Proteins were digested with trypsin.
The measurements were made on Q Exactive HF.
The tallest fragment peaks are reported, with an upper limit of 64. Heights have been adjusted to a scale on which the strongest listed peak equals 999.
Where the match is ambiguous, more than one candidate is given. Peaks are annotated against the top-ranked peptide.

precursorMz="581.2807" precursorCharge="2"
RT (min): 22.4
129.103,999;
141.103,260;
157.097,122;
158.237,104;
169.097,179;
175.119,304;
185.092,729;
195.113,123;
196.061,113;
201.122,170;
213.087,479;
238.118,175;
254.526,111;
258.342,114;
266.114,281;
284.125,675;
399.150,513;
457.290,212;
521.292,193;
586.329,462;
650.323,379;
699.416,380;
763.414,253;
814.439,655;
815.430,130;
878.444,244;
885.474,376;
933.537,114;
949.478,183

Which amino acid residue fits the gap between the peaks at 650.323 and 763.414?
The match is leucine or isoleucine (L/I): gap 113.091, residue mass 113.084.

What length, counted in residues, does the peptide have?
10 residues in total.

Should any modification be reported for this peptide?
Yes, record oxidation on M8.

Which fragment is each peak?
175.12 (y1); 521.29 (y4); 650.32 (y5); 763.41 (y6); 878.44 (y7); 949.48 (y8); 213.09 (b2); 284.13 (b3); 399.15 (b4); 457.29 (y4-CH4SO); 586.33 (y5-CH4SO); 699.42 (y6-CH4SO); 814.44 (y7-CH4SO); 885.47 (y8-CH4SO); 266.11 (b3-H2O); 185.09 (a2); 141.10 (internal PA-CO); 169.10 (internal PA)

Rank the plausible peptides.
DPADIEAM(ox)KR
Match confidence: 0.99

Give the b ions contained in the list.
b2, b3 and b4.

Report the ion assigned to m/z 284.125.
It is b3 at m/z 284.125: the first 3 residues (DPA), charge 1+.

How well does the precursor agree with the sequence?
We calculate m/z 581.2821, so the error is -2.3 ppm.

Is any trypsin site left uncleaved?
1; cleavage was missed after K9.